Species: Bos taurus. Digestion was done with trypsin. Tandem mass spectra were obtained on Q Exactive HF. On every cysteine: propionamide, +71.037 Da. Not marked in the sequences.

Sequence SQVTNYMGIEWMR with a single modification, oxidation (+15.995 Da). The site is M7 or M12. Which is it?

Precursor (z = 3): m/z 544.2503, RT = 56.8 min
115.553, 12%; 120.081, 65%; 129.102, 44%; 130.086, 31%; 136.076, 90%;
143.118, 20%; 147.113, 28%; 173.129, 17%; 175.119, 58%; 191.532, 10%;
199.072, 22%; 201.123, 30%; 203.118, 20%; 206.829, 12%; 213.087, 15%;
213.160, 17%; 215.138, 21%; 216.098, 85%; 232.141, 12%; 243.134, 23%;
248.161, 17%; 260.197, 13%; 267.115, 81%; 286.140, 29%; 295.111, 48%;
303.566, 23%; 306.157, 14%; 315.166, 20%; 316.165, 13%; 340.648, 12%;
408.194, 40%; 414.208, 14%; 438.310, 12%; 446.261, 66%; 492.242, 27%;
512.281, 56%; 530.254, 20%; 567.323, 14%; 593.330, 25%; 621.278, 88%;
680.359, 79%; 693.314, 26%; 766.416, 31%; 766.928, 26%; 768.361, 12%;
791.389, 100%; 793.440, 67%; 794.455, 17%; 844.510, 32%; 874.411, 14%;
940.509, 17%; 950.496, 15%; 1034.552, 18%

Agreement with y3 at 492.242, y4 at 621.278 and y6 at 791.389 is found for M7 but not for M12. M7 is the site: SQVTNYM[+15.9949]GIEWMR.

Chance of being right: 99%
Identified fragments: 136.076 Y immonium, 175.119 y1, 199.072 b2-NH3, 216.098 b2, 306.157 y2, 315.166 b3, 492.242 y3, 530.254 b5, 621.278 y4, 693.314 b6, 791.389 y6
Further peaks fit a co-eluting peptide: M[+15.9949]FLSFPTTK/2 at m/z 544.28, with 147.113 y1, 248.161 y2, 295.111 b2, 408.194 b3, 446.261 y4, 593.330 y5, 680.359 y6, 793.440 y7, 940.509 y8